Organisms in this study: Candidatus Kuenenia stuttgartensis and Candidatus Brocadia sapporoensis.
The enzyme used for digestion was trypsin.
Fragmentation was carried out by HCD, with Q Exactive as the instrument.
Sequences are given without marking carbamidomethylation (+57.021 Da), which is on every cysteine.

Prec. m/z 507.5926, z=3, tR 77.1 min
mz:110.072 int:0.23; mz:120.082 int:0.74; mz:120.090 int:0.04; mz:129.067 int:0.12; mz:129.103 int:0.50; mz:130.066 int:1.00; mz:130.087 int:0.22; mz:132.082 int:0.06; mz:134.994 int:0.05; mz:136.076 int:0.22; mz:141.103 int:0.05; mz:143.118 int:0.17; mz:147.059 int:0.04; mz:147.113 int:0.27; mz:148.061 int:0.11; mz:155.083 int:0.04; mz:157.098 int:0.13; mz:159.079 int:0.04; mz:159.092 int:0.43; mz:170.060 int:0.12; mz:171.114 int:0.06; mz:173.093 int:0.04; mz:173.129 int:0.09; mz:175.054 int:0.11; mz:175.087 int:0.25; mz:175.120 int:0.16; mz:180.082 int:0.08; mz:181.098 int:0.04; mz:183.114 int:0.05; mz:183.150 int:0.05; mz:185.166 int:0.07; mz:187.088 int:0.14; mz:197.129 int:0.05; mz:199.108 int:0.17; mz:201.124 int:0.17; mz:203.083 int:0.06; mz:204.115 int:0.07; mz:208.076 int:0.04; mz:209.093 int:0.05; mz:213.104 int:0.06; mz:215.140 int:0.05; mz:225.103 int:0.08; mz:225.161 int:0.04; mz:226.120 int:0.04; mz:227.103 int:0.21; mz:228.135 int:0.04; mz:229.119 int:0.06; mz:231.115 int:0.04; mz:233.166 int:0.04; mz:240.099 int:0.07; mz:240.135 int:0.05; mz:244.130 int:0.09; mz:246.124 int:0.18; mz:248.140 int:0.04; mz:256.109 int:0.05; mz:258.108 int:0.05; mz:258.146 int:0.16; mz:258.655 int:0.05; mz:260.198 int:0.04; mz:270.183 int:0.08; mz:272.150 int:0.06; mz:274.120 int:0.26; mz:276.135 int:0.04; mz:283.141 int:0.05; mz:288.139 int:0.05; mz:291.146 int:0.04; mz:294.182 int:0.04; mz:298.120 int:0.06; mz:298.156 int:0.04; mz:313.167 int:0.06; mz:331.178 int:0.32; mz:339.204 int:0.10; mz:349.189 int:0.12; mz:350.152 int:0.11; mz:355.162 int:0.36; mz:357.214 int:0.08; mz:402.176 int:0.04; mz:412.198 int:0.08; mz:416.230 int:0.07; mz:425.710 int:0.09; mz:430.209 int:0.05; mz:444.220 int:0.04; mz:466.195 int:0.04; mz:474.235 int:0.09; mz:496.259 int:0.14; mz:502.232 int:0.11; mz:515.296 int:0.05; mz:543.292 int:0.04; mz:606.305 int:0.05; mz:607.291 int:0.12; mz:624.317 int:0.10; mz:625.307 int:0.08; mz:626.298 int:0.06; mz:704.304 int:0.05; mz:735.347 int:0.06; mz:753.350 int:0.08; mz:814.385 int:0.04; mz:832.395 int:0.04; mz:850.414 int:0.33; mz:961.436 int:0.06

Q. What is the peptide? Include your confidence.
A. VGISWQPEQFW[Oxidation]K (confidence 90%)

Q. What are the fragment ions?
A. 147.11 is y1 | 349.19 is y2 | 496.26 is y3 | 624.32 is y4 | 850.41 is y6 | 425.71 is y6^2 | 626.30 is y9^2 | 157.10 is b2 | 270.18 is b3 | 357.21 is b4 | 543.29 is b5 | 130.09 is y1-17 | 331.18 is y2-18 | 606.31 is y4-18 | 607.29 is y4-17 | 735.35 is y5-18 | 832.40 is y6-18 | 961.44 is y7-17 | 339.20 is b4-18 | 129.10 is a2 | 240.14 is internal GIS-18 | 258.15 is internal GIS | 355.16 is internal QPE | 402.18 is internal SWQ | 412.20 is internal WQP | 502.23 is internal PEQF | 704.30 is internal PEQFW[Oxidation] | 120.08 is immonium F | 159.09 is immonium W